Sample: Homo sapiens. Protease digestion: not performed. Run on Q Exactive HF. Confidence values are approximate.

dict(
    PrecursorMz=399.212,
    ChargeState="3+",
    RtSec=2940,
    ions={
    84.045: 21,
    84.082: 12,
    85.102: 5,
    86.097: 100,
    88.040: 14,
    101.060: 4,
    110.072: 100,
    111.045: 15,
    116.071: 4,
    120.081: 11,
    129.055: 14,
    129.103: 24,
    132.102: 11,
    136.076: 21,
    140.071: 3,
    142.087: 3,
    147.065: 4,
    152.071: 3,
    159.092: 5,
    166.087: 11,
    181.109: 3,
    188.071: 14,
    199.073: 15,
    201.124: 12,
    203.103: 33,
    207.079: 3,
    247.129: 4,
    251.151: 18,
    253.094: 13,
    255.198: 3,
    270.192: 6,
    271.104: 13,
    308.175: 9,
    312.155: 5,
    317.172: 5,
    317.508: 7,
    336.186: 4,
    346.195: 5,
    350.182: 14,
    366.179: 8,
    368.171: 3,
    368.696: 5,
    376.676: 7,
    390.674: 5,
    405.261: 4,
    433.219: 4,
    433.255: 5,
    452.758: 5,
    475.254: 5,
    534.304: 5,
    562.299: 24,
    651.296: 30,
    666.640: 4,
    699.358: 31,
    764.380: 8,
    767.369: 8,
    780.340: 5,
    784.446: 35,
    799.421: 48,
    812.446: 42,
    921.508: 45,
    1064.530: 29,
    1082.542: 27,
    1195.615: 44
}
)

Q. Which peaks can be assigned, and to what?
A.
84.05,imm E-18
86.10,imm L/I
88.04,imm D
110.07,imm H
132.10,y1
136.08,imm Y
247.13,y2
251.15,internal HI
253.09,internal HD
270.19,b2
350.18,b5^2+
366.18,y3-18
405.26,a3
433.26,b3
475.25,b7^2+
534.30,a4
562.30,b4
699.36,b5
784.45,a6
812.45,b6
1064.53,b8
1195.62,precursor

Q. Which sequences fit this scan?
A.
1. RLYEHIHDL - confident, 99%

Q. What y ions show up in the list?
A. y1 and y2.

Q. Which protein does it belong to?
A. Epithelial cell-transforming sequence 2 oncogene-like (ECT2L, Q008S8), residues 805 to 813.

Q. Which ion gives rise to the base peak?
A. m/z: 86.097 | Ion: imm L/I | Description: the immonium ion of leucine or isoleucine